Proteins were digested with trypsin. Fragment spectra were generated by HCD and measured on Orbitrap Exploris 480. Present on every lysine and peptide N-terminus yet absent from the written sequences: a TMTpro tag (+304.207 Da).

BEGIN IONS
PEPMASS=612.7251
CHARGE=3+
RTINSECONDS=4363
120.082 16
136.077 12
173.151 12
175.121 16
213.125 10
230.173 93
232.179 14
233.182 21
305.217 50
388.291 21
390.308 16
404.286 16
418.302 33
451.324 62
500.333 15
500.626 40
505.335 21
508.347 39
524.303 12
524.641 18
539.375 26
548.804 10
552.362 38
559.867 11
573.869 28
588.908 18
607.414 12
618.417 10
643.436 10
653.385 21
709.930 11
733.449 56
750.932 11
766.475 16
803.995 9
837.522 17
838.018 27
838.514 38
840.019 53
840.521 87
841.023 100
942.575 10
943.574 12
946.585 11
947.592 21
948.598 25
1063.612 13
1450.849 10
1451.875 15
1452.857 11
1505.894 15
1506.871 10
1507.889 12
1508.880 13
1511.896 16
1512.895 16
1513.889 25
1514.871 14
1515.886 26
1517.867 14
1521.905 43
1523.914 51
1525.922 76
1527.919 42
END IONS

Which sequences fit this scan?
LSLDYGKK [95%]

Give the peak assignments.
136.077 [Imm-Y], 305.217 [tag ion], 390.308 [a1], 418.302 [b1], 451.324 [y1], 505.335 [b2], 552.362 [y4(2+)], 618.417 [b3], 709.930 [y7(2+)], 733.449 [b4]

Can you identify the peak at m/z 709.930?
You are looking at y7(2+) at m/z 709.930, which corresponds to the last 7 residues (SLDYGKK), charge 2+.